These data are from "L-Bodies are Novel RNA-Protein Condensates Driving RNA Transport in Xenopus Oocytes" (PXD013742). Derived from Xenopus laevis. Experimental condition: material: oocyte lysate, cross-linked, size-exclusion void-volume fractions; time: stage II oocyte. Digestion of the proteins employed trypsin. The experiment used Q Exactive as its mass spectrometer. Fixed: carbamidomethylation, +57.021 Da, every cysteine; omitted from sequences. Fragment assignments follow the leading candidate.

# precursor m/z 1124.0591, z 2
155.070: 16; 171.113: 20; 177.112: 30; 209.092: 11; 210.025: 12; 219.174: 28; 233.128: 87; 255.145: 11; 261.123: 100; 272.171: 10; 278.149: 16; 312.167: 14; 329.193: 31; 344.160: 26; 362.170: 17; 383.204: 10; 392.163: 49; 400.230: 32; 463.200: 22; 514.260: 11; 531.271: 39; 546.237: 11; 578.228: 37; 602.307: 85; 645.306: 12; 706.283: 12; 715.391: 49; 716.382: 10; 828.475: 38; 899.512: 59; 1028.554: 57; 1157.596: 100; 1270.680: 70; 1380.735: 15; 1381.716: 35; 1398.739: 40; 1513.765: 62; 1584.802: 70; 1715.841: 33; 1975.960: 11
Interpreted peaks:
171.11: b2
233.13: int. PY-CO
255.15: y2-NH3
261.12: int. PY
272.17: y2
312.17: y3-NH3
329.19: y3
344.16: int. TPY-H2O
362.17: int. TPY
383.20: y4-NH3
392.16: int. PYM
400.23: y4
463.20: int. PYMA
514.26: b5-H2O
531.27: y5
578.23: int. PYMAD
602.31: y6
645.31: b6-H2O
706.28: int. PYMADQ
715.39: y7
828.48: y8
899.51: y9
1028.55: y10
1157.60: y11
1270.68: y12
1380.74: y13-H2O
1381.72: y13-NH3
1398.74: y13
1513.77: y14
1584.80: y15
1715.84: y16
1975.96: b19
Best match: VATPYMADQLEEALIAMAGPR
Conf.: secure, 99%
Alternatives: none found
Modified residues: none | Chemical formula: C98H159N25O31S2 | Precursor mass error: -1.7 ppm | From protein: Eukaryotic translation initiation factor 4E nuclear import factor 1 S homeolog isoform X1 (eif4enif1.S, A0A8J1LRY4) | Position in protein: 477-497 | Measured neutral mass: 2246.104 Da | Order not fixed by the main ion series: V1-A2, T3-Y5, P20-R21